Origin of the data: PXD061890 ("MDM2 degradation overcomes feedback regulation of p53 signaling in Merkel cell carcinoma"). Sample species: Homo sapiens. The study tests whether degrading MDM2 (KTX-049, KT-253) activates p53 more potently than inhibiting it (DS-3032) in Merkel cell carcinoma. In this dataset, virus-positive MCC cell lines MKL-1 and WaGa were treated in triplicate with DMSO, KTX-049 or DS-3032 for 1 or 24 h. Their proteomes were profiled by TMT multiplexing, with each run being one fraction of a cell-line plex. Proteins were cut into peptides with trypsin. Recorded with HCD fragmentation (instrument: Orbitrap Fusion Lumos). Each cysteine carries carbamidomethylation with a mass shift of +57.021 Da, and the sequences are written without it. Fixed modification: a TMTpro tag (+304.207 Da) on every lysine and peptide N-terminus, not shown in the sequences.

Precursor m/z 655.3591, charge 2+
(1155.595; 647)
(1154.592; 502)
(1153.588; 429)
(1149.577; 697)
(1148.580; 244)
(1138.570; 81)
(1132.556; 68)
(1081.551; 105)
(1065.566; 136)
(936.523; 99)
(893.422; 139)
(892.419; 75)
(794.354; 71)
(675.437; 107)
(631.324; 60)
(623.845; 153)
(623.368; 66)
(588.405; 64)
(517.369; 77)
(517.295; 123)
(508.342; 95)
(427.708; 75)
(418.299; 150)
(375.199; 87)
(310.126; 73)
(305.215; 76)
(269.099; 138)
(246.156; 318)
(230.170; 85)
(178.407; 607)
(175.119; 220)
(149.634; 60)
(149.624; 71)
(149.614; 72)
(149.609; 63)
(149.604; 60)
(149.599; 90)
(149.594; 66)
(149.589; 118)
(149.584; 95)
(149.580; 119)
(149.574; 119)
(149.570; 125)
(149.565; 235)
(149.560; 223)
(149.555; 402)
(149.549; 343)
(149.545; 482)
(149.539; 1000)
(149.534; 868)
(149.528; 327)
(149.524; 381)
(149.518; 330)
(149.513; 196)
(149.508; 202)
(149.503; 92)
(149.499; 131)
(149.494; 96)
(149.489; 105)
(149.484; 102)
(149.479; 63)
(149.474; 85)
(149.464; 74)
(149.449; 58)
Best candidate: LVASMEEAR
Chance of being right: 90%
Modified residues: only the fixed ones; Chemical formula: C49[13C]7H97N13[15N]2O18S; Monoisotopic mass: 1308.7032 Da; Matched intensity: 9%; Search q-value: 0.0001; Taxon: Homo sapiens
Peak assignments:
175.119: y1
246.156: y2
305.215: whole tag
375.199: y3
418.299: b1
517.369: b2
588.405: b3
675.437: b4
892.419: y8